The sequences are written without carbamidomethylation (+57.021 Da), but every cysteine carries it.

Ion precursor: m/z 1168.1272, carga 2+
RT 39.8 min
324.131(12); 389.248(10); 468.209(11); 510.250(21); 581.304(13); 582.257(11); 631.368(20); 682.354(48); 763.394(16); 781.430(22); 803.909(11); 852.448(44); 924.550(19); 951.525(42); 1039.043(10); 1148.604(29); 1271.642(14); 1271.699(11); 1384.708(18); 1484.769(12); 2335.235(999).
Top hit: IHTSAATVAVLPEAEDVEIEIK (90%)
Modifications: none; Formula: C103H171N25O36; Precursor mass error: +3.4 ppm; Matched intensity: 88%; Backbone bonds with an ion: 7 of 21; Taxon: Caulobacter vibrioides
Annotated peaks:
precursor	2335.235
b7	682.354
b9	852.448
b10	951.525
b8	781.430
y5	631.368
y12	1384.708
y11	1271.642
b6	581.304

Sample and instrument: In terms of species, the sample is from Caulobacter vibrioides NA1000. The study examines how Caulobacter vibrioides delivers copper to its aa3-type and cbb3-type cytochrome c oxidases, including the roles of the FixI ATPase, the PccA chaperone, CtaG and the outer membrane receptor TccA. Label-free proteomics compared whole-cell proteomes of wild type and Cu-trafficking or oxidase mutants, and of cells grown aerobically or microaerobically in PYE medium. Experimental condition: strain: NA1000; material: whole cells. Enzymatic digestion was performed using trypsin. Data were collected on timsTOF Pro.